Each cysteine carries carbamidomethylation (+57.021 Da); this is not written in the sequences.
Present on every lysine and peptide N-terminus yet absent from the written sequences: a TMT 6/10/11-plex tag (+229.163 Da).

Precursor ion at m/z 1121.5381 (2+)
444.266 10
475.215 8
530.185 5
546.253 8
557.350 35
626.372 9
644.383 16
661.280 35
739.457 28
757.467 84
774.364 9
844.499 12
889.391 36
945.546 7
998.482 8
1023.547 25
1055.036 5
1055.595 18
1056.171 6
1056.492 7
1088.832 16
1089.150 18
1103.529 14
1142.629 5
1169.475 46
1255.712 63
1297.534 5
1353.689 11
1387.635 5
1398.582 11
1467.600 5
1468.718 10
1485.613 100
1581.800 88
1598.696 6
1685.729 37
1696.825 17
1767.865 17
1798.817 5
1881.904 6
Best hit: DVISISTQS[+79.9663]IDIDANNDL 90%; or DVISIST[+79.9663]QSIDIDANNDL 10%
Modifications: phosphorylation on S9
Calculated monoisotopic mass: 2241.0616 Da
Error: +0.0 ppm
Explained intensity: 88%
Backbone bonds with an ion: 13 of 17
Organism: Plasmodium falciparum
Measured neutral mass: 2241.062 Da
Fragment matches (top candidate): 475.22 -> y(4); 546.25 -> y(5) +A; 661.28 -> y(6) +D; 774.36 -> y(7) +I; 889.39 -> y(8) +D; 1169.48 -> y(10) +S[+79.9663]I; 1297.53 -> y(11) +Q; 1398.58 -> y(12) +T; 1485.61 -> y(13) +S; 1598.70 -> y(14) +I; 1685.73 -> y(15) +S; 1798.82 -> y(16) +I; 444.27 -> b(2) +DV; 557.35 -> b(3) +I; 644.38 -> b(4) +S; 757.47 -> b(5) +I; 844.50 -> b(6) +S; 945.55 -> b(7) +T; 1353.69 -> b(10) +QS[+79.9663]I; 1468.72 -> b(11) +D; 1581.80 -> b(12) +I; 1696.83 -> b(13) +D; 1767.87 -> b(14) +A; 1881.90 -> b(15) +N; 1387.64 -> y(13)-H3PO4; 1467.60 -> y(13)-H2O; 626.37 -> b(4)-H2O; 739.46 -> b(5)-H2O; 1055.60 -> b(8)-H2O; 1142.63 -> b(9)-H3PO4; 1255.71 -> b(10)-H3PO4

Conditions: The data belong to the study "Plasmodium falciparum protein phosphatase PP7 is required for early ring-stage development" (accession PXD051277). The sample analysed here came from Plasmodium falciparum 3D7. Recorded for this sample: strain: 3D7 DiCre PP7-HA:loxP; material: schizonts (saponin-lysed parasite pellet); medium: RPMI 1640 with Albumax II in human erythrocytes; extract: SMOAC phosphopeptide enrichment, basic reversed-phase fractionation; tmt channels: vehicle (DMSO) vs rapamycin-induced PP7 disruption, 5 each; fraction: fraction 4. The peptides come from proteins digested with trypsin. Acquisition: CID on Orbitrap Eclipse.